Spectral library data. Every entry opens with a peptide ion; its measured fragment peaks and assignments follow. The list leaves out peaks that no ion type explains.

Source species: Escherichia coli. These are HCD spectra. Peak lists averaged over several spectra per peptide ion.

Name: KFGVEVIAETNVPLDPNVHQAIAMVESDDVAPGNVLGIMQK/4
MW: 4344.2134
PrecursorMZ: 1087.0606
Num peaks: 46
318.094 5 internal-SDD
368.194 8 internal-PGNV
406.213 18 y3
447.137 5 internal-ESDD
481.278 4 internal-PGNVL
519.297 3 y4
520.289 2 y10-NH3++
528.798 30 y10++
561.304 2 b5
564.317 10 y11++
576.319 18 y5
585.812 3 b11-H2O++
594.818 4 b11++
644.349 9 b12++
660.373 6 b6
689.403 14 y6
773.461 9 b7
788.473 4 y7
844.497 6 b8
902.515 4 y8
959.537 8 y9
973.534 9 b9
1039.565 4 y10-NH3
1056.589 100 y10
1074.583 5 b10
1127.626 37 y11
1130.091 5 b21++
1130.602 8 b21++ iso1
1170.616 2 b11-H2O
1186.639 9 b22++
1188.629 15 b11
1191.608 2 y34+++
1222.161 11 b23++
1226.693 5 y12
1269.677 3 b12-H2O
1270.673 3 b12-NH3
1337.215 7 b25++
1341.723 4 y13
1401.735 4 b26++
1456.747 3 y14
1497.829 2 b14
1543.780 3 y15
1560.279 7 b29++
1609.811 3 b30++
1612.864 13 b15
1645.330 6 b31++
Confidence: firm, 99%

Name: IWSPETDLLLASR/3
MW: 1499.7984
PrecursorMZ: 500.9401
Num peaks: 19
158.093 10 y1-NH3
159.092 24 imm(W)
175.119 45 y1
245.127 14 y2-NH3
262.151 13 y2
272.175 18 a2
300.170 10 b2
314.135 7 internal-SPE
316.164 10 y3-NH3
328.151 5 internal-PET
333.189 60 y3
387.204 17 b3
443.178 29 internal-PETD
446.273 100 y4
559.357 45 y5
672.440 12 y6
787.468 7 y7
829.373 12 b7
942.458 8 b8
Confidence: firm, 99%

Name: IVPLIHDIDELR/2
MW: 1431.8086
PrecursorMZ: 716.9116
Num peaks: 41
102.055 6 imm(E)
110.072 24 imm(H)
112.087 2 imm(R-NH3)
158.092 4 y1-NH3
169.133 5 internal-VP-CO
175.119 25 y1
183.149 35 internal-PL-CO
185.165 39 a2
197.129 7 internal-VP
199.181 5 internal-LI-CO
211.144 62 internal-PL
213.160 15 b2
215.139 5 internal-EL-CO
223.156 3 internal-IH-CO
227.176 3 internal-LI
243.134 3 internal-EL
251.150 7 internal-IH
253.093 5 internal-HD
288.203 23 y2
310.212 8 b3
324.228 14 internal-PLI
395.303 1 a4
417.246 17 y3
423.297 3 b4
449.225 32 y7++
461.289 5 internal-PLIH
481.205 3 internal-HDID
505.767 21 y8++
532.273 6 y4
562.310 8 y9++
576.315 7 internal-PLIHD
601.830 3 y10-H2O++
610.836 100 y10++
645.357 21 y5
660.370 6 y11++
689.398 2 internal-PLIHDI
760.383 36 y6
897.443 65 y7
1010.526 27 y8
1123.610 9 y9
1220.664 40 y10
Confidence: firm, 99%